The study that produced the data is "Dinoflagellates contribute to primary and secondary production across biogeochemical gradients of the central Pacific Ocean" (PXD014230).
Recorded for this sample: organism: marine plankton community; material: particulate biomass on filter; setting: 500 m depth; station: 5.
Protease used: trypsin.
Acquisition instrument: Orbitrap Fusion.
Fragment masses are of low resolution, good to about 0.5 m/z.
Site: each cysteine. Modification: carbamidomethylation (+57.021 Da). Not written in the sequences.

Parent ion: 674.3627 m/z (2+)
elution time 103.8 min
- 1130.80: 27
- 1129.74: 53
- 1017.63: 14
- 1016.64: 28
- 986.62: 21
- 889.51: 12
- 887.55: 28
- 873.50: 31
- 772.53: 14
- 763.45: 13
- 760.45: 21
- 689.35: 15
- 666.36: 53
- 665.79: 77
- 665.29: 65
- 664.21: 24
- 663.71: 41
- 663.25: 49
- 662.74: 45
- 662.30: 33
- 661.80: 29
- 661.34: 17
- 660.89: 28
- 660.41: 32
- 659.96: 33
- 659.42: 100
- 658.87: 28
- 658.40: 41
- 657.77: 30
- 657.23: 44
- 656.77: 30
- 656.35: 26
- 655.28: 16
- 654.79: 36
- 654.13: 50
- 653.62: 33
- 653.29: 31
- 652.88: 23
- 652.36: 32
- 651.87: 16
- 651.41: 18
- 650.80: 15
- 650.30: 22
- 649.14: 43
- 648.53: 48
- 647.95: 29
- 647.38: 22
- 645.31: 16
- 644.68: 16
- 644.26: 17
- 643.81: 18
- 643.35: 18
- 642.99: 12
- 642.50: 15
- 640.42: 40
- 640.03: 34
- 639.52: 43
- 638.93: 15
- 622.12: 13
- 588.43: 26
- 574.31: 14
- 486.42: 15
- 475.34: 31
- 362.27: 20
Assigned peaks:
362.27	y4
475.34	y5
588.43	y6
638.93	y12++
642.50	y7-NH3
659.42	y7
665.79	precursor-H2O++
689.35	b6
760.45	b7
772.53	y8
873.50	b8
887.55	y9
986.62	b9
1016.64	y10
1017.63	y10 isotope
1129.74	y11
1130.80	y11 isotope
Sequence: AM[Oxidation]LEDLAILTGGK (50%); AM[Oxidation]LEDIAILTGGK (50%)
The I/L forms fit the peaks equally well.